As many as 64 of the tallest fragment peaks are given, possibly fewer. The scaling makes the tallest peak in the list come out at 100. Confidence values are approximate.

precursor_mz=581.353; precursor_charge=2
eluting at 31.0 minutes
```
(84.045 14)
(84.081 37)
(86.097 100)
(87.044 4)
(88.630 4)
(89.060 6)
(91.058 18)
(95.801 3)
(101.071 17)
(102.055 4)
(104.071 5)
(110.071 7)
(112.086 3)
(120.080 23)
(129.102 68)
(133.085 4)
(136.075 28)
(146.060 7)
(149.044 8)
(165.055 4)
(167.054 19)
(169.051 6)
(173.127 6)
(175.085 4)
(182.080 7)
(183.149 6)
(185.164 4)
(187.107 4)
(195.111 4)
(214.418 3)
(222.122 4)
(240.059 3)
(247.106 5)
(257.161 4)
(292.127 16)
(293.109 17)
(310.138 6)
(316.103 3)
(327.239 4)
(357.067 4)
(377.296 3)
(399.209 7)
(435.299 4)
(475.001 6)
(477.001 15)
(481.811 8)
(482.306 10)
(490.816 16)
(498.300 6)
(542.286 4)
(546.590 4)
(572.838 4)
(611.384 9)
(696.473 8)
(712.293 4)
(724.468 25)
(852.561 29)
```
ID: RVLELLKQY (99%)
Modified residues: none; Theoretical neutral mass: 1160.6917 Da; Backbone bonds with an ion: 5 of 8; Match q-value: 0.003; Residues the ladder does not order: R1-E4
Fragment annotation: 84.045 (immonium E-H2O), 84.081 (immonium K-NH3), 86.097 (immonium L/I), 101.071 (immonium Q), 102.055 (immonium E), 112.086 (immonium R-NH3), 136.075 (immonium Y), 182.080 (y1+), 257.161 (internal KQ), 292.127 (y2-H2O+), 293.109 (y2-NH3+), 310.138 (y2+), 481.811 (b8-H2O++), 482.306 (b8-NH3++), 490.816 (b8++), 498.300 (b4+), 572.838 (precursor-NH3++), 611.384 (b5+), 696.473 (a6+), 724.468 (b6+), 852.561 (b7+)

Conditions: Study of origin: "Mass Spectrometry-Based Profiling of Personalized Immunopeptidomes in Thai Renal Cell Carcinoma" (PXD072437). Species: Homo sapiens. Conditions of this sample: material: kidney tumour tissue; clinical group: renal cell carcinoma; extract: HLA class I immunopeptides (W6/32 immunoprecipitation); fraction: 5. The workflow contained no protease digestion step. Tandem mass spectra were obtained on Q Exactive HF.